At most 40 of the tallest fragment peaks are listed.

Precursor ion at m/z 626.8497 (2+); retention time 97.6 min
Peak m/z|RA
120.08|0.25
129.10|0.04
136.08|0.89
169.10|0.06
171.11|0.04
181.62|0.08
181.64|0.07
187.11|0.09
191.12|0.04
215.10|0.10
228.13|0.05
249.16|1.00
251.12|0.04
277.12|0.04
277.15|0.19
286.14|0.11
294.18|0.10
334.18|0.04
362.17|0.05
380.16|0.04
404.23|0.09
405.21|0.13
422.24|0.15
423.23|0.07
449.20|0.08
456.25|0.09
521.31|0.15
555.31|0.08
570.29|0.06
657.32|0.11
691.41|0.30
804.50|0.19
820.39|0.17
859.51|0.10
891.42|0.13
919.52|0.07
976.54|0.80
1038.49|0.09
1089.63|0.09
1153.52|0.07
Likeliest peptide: YLGDLGLVQFK (confident, 99%)
Theoretical neutral mass: 1251.6863 Da | Precursor error: -1.2 ppm | Bonds covered: 8 of 10 | Observed mass: 1251.685 Da | Specificity: one end was not made by the enzyme | Order taken from the database: G6-L7, F10-K11
Annotation:
120.08: immonium F
129.10: y1-H2O
136.08: immonium Y
171.11: internal LG
228.13: internal VQ
249.16: a2
277.15: b2
286.14: internal LGD
294.18: y2
334.18: b3
404.23: y3-H2O
405.21: y3-NH3
422.24: y3
449.20: b4
521.31: y4
691.41: y6
804.50: y7
919.52: y8
976.54: y9
1089.63: y10

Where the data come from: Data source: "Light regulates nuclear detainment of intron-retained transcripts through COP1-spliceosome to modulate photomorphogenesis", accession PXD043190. Source organism: Arabidopsis thaliana. Conditions of this sample: genotype: DCS1 overexpression (YFP tag); treatment: immunoprecipitation bait DCS1 (YFP tag). Proteins were subjected to digestion with trypsin. Acquired on Orbitrap Fusion with HCD.